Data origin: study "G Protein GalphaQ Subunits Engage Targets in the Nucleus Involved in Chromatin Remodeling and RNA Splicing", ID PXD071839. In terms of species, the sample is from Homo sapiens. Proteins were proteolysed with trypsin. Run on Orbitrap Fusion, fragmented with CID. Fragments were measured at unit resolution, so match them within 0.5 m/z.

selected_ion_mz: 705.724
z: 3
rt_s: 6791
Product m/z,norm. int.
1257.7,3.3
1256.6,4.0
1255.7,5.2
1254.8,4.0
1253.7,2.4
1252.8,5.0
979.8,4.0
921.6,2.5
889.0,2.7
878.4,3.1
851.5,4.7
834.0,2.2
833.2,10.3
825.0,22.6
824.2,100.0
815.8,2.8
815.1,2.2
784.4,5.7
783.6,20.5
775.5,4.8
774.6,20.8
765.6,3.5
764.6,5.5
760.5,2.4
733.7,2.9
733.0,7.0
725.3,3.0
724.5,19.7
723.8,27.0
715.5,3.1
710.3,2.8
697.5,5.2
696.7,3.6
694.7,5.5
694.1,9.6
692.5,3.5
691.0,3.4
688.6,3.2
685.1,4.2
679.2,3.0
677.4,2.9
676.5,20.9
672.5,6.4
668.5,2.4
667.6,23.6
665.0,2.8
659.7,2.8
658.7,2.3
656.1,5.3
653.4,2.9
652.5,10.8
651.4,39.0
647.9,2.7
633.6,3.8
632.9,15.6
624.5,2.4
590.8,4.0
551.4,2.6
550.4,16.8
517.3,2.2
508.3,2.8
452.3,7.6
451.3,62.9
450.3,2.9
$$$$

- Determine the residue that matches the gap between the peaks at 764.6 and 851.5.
  That is a gap of 86.9, so it matches serine (S) (residue mass 87.0).

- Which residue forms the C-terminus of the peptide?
  K, that is, lysine.

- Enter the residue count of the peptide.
  13 residues.

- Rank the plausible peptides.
  [+304.2071]-LM[+15.9949]QDLDNNSITVK[+304.2071] [0.99]

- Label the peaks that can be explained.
  451.3 is y1 | 550.4 is y2 | 651.4 is y3 | 764.6 is y4 | 851.5 is y5 | 921.6 is b5 | 632.9 is b8^2+ | 783.6 is b11^2+ | 833.2 is b12^2+ | 667.6 is b9-H2O^2+ | 723.8 is b10-H2O^2+ | 774.6 is b11-H2O^2+ | 824.2 is b12-H2O^2+ | 676.5 is b9^2+ or b3-NH3 | 452.3 is y1 isotope | 551.4 is y2 isotope | 652.5 is y3 isotope | 765.6 is y4 isotope

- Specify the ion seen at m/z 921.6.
  m/z 921.6 is identified as b5, representing the first 5 residues (LMQDL), charge 1+.

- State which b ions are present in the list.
  b5, b8, b11 and b12.

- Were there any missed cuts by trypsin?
  No site was missed.